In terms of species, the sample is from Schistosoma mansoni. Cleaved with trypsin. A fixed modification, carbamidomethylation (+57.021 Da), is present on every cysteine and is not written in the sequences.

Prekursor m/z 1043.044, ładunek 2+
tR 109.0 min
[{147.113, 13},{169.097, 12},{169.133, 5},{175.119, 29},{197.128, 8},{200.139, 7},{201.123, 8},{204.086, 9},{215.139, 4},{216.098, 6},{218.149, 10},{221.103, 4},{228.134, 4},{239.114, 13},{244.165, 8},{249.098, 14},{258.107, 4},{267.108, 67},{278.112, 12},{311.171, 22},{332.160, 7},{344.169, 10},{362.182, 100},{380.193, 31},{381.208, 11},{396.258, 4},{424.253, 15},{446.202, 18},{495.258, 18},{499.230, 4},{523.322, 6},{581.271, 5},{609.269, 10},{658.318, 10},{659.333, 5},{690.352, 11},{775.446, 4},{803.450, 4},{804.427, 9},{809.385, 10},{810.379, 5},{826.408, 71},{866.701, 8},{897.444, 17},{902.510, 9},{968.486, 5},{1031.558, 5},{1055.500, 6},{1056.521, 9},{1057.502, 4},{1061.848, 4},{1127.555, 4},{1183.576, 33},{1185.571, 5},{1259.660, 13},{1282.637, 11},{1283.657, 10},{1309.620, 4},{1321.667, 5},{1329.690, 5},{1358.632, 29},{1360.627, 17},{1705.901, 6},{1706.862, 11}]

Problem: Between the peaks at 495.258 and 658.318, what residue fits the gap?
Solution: The gap amounts to 163.060; the matching residue is tyrosine (Y) at residue mass 163.063.

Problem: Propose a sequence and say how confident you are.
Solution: HELPVNLVGASAAPAYNYAK (confidence 0.99)

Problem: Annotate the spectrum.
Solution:
ion	m/z
y1	147.113
y2	218.149
y3	381.208
y4	495.258
y5	658.318
y7	826.408
y8	897.444
y9	968.486
y10	1055.500
y12	1183.576
y13	1282.637
y17	1705.901
b2	267.108
b3	380.193
b6	690.352
b7	803.450
b8	902.510
b13	1259.660
y2-H2O	200.139
y2-NH3	201.123
y7-NH3	809.385
b2-H2O	249.098
b3-H2O	362.182
a2	239.114
a7	775.446
int(AP)	169.097
int(PV-CO)	169.133
int(PV)	197.128
int(GAS)	216.098
int(NL)	228.134
int(YN)	278.112
int(PVN)	311.171
int(PAY)	332.160
int(LPVN)	424.253
int(PAYN)	446.202
int(PVNLV)	523.322
int(PAYNY)	609.269

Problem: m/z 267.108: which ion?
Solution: m/z 267.108 is identified as b2, representing the first 2 residues (HE), charge 1+.

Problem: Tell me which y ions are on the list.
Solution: y1, y2, y3, y4, y5, y7, y8, y9, y10, y12, y13 and y17.

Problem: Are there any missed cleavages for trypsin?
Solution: No site was missed.

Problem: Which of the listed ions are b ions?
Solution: b2, b3, b6, b7, b8 and b13.